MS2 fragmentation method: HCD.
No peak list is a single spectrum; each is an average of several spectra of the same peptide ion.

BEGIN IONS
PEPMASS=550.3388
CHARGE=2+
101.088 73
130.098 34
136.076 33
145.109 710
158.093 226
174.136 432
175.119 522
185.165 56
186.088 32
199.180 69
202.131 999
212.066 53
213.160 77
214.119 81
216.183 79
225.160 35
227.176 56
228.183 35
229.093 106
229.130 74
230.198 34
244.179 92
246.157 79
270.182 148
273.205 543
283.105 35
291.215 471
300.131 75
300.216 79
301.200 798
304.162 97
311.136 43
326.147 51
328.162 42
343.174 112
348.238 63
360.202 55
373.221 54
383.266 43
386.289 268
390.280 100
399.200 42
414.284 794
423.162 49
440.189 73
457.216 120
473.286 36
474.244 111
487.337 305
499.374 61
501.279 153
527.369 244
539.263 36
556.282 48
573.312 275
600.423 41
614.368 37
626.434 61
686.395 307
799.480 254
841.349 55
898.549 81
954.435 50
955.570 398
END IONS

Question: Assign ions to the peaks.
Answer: 175.119: y1 +R, 246.157: y2 +A, 360.202: y3 +N, 474.244: y4 +N, 573.312: y5 +V, 686.395: y6 +I, 799.480: y7 +L, 898.549: y8 +V, 202.131: b1 +[+144.1021]-G, 301.200: b2 +V, 414.284: b3 +L, 527.369: b4 +I, 626.434: b5 +V, 158.093: y1-NH3, 229.130: y2-NH3, 343.174: y3-NH3, 457.216: y4-NH3, 556.282: y5-NH3, 174.136: a1, 273.205: a2, 386.289: a3, 499.374: a4, 185.165: VL-CO internal, 186.088: NA internal, 199.180: LI-CO internal, 213.160: VL internal, 214.119: VN internal, 227.176: LI internal, 229.093: NN internal, 300.131: NNA internal, 328.162: VNN internal, 399.200: VNNA internal, 145.109: tag ion

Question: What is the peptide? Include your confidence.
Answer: [+144.1021]-GVLIVNNAR, probability 99%

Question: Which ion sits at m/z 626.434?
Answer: The m/z 626.434 peak is b5, meaning the first 5 residues (GVLIV), charge 1+.

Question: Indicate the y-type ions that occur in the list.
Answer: y1, y2, y3, y4, y5, y6, y7 and y8.

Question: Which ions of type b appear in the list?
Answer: b1, b2, b3, b4 and b5.